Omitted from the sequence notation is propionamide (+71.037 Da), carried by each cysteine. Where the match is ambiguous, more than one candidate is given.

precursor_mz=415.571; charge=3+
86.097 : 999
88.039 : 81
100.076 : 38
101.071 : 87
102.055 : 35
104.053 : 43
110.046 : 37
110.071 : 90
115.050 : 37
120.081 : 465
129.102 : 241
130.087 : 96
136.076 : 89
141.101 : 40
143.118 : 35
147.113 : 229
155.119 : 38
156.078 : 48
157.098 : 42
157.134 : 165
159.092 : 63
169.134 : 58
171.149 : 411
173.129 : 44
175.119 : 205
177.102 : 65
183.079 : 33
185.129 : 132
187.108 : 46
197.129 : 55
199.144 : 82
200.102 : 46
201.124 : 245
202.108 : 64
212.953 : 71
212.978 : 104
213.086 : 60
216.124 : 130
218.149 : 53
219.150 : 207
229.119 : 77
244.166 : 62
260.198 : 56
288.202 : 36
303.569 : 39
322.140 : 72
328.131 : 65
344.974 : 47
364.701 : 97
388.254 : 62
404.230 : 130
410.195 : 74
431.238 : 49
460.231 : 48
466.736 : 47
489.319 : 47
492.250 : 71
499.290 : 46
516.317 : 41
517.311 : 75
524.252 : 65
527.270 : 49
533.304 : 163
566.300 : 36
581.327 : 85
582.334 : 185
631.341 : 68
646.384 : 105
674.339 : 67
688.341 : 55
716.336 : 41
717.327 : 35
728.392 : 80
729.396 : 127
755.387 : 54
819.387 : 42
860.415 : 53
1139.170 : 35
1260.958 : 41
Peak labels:
147.113	y(1) +K
218.149	y(2) +A
388.254	y(4) +GI
516.317	y(5) +Q
631.341	y(6) +D
728.392	y(7) +P
364.701	y(7)^2+
404.230	b(4)
517.311	b(5) +L
729.396	b(7) +PD
129.102	y(1)-H2O
130.087	y(1)-NH3
201.124	y(2)-NH3
499.290	y(5)-NH3
489.319	a(5)
86.097	immonium L/I
88.039	immonium D
101.071	immonium Q
120.081	immonium F
Candidate: KFGALPDQGIAK
Certainty: secure
Other contenders: none
Molecular formula: C57H93N15O16
Calculated mass: 1243.6925 Da
Backbone bonds with an ion: 7 of 11
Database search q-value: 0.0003
Protein match: IGBP1 protein (IGBP1, A7YY24)
Position in protein: 277-288
Protein's organism: Bos taurus
Observed mass: 1243.691 Da

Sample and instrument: This one is from Bos taurus. Proteins were proteolysed with trypsin. The mass spectrometer was Q Exactive HF.